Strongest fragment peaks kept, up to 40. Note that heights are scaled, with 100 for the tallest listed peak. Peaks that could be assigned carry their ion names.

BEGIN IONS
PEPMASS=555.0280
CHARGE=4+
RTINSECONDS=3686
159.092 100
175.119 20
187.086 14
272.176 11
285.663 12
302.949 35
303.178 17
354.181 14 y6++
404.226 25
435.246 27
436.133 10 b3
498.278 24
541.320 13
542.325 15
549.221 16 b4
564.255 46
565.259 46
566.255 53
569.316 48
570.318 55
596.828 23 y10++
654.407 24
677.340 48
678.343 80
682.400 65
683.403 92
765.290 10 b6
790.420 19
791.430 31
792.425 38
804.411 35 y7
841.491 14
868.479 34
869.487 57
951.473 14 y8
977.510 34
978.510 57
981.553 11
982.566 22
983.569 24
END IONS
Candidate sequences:
1. C[+57.0215]M[+15.9949]QLTDFILKFPHSAHQK [90%]
Modifications: carbamidomethylation on C1 and oxidation on M2
Chemical formula: C99H153N27O27S2
Precursor mass error: -1.9 ppm
Cleavages seen: 7 of 17
Organism: Homo sapiens
Precursor neutral mass: 2216.083 Da
Residues the ladder does not order: C1-Q3, T5-D6, F7-I8, L9-K10, H13-K18

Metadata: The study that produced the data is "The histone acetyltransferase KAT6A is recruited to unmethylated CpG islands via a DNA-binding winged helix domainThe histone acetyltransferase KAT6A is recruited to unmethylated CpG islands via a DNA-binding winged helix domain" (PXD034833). The analysed material came from Homo sapiens. Conditions of this sample: strain: HEK293; material: cells; extract: FLAG immunoprecipitation. Proteins were subjected to digestion with trypsin. Instrument used: Q Exactive HF. Fragmentation used: HCD.